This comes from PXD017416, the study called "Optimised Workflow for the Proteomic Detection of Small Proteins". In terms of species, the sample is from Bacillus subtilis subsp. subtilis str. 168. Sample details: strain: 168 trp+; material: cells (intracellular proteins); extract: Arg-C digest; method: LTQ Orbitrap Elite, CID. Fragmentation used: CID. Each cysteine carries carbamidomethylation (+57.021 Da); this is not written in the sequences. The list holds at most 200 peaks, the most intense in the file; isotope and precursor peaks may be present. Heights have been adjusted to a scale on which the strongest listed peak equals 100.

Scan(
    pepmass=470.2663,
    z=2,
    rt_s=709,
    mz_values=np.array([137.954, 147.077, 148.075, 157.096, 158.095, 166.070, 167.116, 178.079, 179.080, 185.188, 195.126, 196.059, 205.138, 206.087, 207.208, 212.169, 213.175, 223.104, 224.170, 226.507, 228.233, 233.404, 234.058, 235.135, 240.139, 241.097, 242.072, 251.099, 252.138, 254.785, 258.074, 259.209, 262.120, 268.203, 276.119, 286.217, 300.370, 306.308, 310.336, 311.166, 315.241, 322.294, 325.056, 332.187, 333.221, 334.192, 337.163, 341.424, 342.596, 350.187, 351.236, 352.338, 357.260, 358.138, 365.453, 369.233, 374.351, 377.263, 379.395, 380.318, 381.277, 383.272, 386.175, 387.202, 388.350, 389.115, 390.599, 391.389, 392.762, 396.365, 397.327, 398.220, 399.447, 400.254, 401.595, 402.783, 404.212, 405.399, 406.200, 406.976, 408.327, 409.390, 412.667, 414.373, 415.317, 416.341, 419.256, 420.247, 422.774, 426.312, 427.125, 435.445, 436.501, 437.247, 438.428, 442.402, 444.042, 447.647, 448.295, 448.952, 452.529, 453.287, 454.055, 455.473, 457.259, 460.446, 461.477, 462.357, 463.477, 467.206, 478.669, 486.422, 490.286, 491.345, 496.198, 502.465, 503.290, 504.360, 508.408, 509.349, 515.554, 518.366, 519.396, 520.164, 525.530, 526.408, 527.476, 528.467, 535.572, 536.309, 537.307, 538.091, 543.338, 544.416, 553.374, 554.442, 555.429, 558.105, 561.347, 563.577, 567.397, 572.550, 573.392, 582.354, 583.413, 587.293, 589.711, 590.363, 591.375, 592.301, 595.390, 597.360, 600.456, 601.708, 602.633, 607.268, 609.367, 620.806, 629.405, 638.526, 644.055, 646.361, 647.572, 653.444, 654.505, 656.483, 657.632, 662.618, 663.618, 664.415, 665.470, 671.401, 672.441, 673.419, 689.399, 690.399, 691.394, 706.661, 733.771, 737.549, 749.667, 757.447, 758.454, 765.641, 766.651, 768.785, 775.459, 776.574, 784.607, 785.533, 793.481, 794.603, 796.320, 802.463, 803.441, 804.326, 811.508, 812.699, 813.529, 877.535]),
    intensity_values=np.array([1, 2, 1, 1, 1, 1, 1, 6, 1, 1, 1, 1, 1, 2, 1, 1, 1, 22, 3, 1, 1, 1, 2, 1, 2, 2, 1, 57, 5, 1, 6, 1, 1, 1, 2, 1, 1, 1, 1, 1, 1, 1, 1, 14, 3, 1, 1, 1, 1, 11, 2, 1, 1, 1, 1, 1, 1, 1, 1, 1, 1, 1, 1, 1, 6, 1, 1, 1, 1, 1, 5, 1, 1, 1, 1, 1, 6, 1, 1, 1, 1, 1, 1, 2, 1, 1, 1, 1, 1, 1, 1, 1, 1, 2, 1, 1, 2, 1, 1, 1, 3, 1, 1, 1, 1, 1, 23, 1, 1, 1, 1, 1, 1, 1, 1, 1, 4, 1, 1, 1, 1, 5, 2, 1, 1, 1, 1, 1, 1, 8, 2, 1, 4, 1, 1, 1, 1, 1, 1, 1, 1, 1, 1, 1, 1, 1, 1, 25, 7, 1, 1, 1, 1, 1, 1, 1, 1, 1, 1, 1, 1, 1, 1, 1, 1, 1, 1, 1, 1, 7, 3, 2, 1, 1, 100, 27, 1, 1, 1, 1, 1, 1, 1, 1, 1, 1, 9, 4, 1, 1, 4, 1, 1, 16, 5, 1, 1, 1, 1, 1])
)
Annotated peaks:
147.077 → y1 +Q
276.119 → y2 +E
404.212 → y3 +K
503.290 → y4 +V
252.138 → y4(2+)
689.399 → y6 +VS
802.463 → y7 +L
437.247 → b4
536.309 → b5 +V
664.415 → b6 +K
793.481 → b7 +E
387.202 → y3-17
419.256 → b4-18
775.459 → b7-18
537.307 → b5 M+1
690.399 → y6 M+1
691.394 → y6 M+2
Interpretation: HLVSVKEQ
Match confidence: 99%
Close rivals: none close
Modified residues: none
Precursor error: -0.5 ppm
Matched intensity: 41%
Protein match: Large ribosomal subunit protein uL30 (rpmD, P19947)
Taxon: Bacillus subtilis
Peptide ends: one end was not made by the enzyme
Order not fixed by the main ion series: V3-S4